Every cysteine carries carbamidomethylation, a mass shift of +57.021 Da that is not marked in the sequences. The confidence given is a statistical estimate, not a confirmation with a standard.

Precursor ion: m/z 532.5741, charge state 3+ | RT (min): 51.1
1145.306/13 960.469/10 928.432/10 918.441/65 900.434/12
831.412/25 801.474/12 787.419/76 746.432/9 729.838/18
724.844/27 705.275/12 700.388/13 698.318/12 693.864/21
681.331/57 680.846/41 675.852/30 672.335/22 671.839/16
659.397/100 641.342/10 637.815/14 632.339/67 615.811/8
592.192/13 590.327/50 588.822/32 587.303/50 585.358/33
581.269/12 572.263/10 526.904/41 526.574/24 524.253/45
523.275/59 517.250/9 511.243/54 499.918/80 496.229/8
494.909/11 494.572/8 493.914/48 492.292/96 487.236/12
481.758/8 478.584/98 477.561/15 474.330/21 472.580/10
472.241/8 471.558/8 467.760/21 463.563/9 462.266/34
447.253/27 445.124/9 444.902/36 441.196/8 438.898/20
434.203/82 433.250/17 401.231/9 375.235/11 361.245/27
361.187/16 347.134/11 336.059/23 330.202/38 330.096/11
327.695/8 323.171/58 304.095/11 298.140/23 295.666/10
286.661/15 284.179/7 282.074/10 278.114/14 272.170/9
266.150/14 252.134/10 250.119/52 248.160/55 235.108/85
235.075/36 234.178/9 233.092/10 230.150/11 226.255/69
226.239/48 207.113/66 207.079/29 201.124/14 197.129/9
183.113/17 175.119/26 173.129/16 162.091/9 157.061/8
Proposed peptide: M[Oxidation]SSIES[Phospho]FKQSSLR (99%)
Modified residues: oxidation on M1 and phosphorylation on S6; Observed mass: 1594.700 Da
Fragment assignments: 499.918 p-H3PO4 3+ | 632.339 y11-H3PO4 2+ | 681.331 y11 2+ | 511.243 p-CH4SO 3+ | 590.327 y5 | 526.904 p-NH3 3+ | 235.075 b2 | 462.266 y4 | 588.822 y10-H3PO4 2+ | 675.852 y12-H3PO4 2+ | 207.079 a2 | 724.844 y12 2+ | 175.119 y1 | 526.574 p-H2O 3+ | 467.760 y8-H3PO4 2+ | 433.250 y7 2+ | 286.661 y5-H2O 2+ | 637.815 y10 2+ | 581.269 y9 2+ | 375.235 y3 | 304.095 b3-H2O | 572.263 y9-H2O 2+ | 295.666 y5 2+

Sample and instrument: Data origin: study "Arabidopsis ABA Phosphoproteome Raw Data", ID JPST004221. The sample was sourced from Arabidopsis thaliana. Sample details: strain: Col-0; genotype: wild type; material: root; treatment: abscisic acid (ABA); dose: 50 µM; time: 0 min; extract: phosphopeptide enrichment (HAMMOC). Protein digestion was performed with trypsin. Mass spectrometer: Q Exactive. Fragmentation method: HCD.